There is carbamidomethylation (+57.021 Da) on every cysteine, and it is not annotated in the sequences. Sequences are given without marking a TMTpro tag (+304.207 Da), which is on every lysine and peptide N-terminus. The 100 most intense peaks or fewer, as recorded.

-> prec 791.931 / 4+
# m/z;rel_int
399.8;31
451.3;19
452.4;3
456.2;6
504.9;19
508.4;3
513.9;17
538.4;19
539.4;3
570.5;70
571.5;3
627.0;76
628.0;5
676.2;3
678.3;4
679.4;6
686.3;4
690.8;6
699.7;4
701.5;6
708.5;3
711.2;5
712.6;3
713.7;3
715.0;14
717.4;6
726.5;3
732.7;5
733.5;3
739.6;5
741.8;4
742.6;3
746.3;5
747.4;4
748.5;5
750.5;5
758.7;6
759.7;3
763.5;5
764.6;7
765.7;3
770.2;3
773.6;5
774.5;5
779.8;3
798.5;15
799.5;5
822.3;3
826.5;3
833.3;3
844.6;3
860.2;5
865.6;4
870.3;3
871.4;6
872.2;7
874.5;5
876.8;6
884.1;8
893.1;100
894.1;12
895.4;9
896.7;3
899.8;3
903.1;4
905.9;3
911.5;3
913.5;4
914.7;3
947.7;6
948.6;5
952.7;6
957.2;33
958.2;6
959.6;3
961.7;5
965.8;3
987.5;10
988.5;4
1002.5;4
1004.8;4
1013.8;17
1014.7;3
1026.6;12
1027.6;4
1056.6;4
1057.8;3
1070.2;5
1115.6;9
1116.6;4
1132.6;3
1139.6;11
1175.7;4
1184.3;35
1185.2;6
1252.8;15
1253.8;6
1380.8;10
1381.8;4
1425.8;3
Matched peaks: [(451.3, "y(1) +K"), (538.4, "y(2) +S"), (701.5, "y(3) +Y"), (798.5, "y(4) +P"), (399.8, "y(4)(2+)"), (911.5, "y(5) +L"), (715.0, "y(10)(2+)"), (893.1, "y(14)(2+)"), (957.2, "y(15)(2+) +Q"), (1013.8, "y(16)(2+) +I"), (1070.2, "y(17)(2+) +L"), (826.5, "b(5)"), (913.5, "b(6) +S"), (1026.6, "b(7) +L"), (513.9, "b(7)(2+)"), (1139.6, "b(8) +L"), (570.5, "b(8)(2+)"), (1252.8, "b(9) +I"), (627.0, "b(9)(2+)"), (1380.8, "b(10) +Q"), (1184.3, "b(20)(2+)"), (895.4, "b(6)-18"), (452.4, "y(1) iso1"), (539.4, "y(2) iso1"), (799.5, "y(4) iso1"), (914.7, "b(6) iso1"), (1027.6, "b(7) iso1"), (1253.8, "b(9) iso1"), (1381.8, "b(10) iso1")]
First choice: ATFSDSLLIQPTSAGSTDR(+0.98)LPYSK
Assignment confidence: 55%
Alternatives: n/a

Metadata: This sample is of Homo sapiens origin. Sample details: material: retina (macular punch inferior to fovea); mixed in multiplex: post-mortem interval 12 h and 18 h, 7 donors; fraction: high pH fraction 29% acetonitrile. The digestion used trypsin. Instrument: Orbitrap Eclipse (fragmentation by CID). Fragment m/z values are accurate only to about 0.5.